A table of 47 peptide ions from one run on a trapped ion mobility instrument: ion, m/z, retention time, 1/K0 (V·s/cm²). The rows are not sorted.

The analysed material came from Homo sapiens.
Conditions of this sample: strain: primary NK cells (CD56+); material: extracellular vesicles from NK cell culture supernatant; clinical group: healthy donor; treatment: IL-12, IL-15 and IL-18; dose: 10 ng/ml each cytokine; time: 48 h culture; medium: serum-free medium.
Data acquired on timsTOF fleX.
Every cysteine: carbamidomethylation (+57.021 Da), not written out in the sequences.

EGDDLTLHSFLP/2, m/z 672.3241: 43.1 min, 1/K0 0.960
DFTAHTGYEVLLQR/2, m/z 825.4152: 30.0 min, 1/K0 1.080
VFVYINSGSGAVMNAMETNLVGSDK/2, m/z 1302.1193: 47.2 min, 1/K0 1.261
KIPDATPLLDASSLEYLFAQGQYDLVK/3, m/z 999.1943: 58.6 min, 1/K0 1.097
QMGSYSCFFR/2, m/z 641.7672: 27.0 min, 1/K0 0.924
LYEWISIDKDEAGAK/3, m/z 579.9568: 28.7 min, 1/K0 0.859
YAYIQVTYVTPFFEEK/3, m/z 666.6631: 49.0 min, 1/K0 0.946
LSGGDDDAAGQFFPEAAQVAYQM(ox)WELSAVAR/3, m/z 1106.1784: 56.6 min, 1/K0 1.125
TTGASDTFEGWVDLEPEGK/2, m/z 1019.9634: 39.8 min, 1/K0 1.176
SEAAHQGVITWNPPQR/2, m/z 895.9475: 18.7 min, 1/K0 1.088
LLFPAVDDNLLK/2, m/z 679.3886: 45.6 min, 1/K0 0.992
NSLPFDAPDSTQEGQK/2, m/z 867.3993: 22.5 min, 1/K0 1.060
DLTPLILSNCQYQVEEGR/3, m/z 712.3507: 39.8 min, 1/K0 0.946
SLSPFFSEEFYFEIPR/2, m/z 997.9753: 56.5 min, 1/K0 1.185
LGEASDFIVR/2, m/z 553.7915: 25.3 min, 1/K0 0.873
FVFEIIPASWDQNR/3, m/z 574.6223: 50.9 min, 1/K0 0.869
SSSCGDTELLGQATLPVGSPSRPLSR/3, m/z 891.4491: 30.8 min, 1/K0 0.997
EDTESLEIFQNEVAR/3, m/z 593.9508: 34.1 min, 1/K0 0.866
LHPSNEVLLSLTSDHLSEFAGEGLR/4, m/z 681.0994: 41.7 min, 1/K0 0.893
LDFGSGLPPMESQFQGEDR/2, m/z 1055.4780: 39.0 min, 1/K0 1.174
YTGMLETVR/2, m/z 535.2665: 18.7 min, 1/K0 0.858
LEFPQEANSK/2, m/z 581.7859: 16.1 min, 1/K0 0.868
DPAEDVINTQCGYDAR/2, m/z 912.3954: 23.2 min, 1/K0 1.087
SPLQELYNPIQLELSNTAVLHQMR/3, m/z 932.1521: 51.9 min, 1/K0 1.104
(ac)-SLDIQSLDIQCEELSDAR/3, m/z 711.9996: 48.6 min, 1/K0 0.949
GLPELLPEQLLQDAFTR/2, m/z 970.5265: 60.3 min, 1/K0 1.166
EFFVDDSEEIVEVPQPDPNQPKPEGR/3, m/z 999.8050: 36.9 min, 1/K0 1.040
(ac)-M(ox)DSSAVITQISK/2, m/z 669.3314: 27.9 min, 1/K0 1.030
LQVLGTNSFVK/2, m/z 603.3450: 27.7 min, 1/K0 0.913
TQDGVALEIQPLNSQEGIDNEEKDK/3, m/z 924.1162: 29.2 min, 1/K0 1.017
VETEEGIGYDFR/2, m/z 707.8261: 24.4 min, 1/K0 0.976
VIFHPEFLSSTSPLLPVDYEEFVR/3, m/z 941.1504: 55.3 min, 1/K0 1.038
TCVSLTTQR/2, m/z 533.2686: 11.0 min, 1/K0 0.860
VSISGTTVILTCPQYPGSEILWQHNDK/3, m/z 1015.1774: 43.1 min, 1/K0 1.078
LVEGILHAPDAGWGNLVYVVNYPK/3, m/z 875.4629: 50.7 min, 1/K0 1.165
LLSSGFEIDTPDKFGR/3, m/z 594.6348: 31.4 min, 1/K0 0.884
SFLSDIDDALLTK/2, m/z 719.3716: 50.5 min, 1/K0 1.020
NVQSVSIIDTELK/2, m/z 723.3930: 29.3 min, 1/K0 0.998
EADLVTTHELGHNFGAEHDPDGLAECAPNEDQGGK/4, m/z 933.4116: 24.7 min, 1/K0 0.988
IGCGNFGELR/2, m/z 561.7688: 19.5 min, 1/K0 0.873
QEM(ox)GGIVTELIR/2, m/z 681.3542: 30.6 min, 1/K0 0.965
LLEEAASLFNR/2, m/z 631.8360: 35.4 min, 1/K0 0.934
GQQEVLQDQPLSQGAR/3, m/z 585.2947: 19.0 min, 1/K0 0.857
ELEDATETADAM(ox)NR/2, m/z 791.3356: 12.0 min, 1/K0 1.002
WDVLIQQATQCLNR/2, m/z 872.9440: 36.9 min, 1/K0 1.093
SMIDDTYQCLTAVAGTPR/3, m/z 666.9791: 40.6 min, 1/K0 0.933
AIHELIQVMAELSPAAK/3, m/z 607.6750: 43.8 min, 1/K0 0.867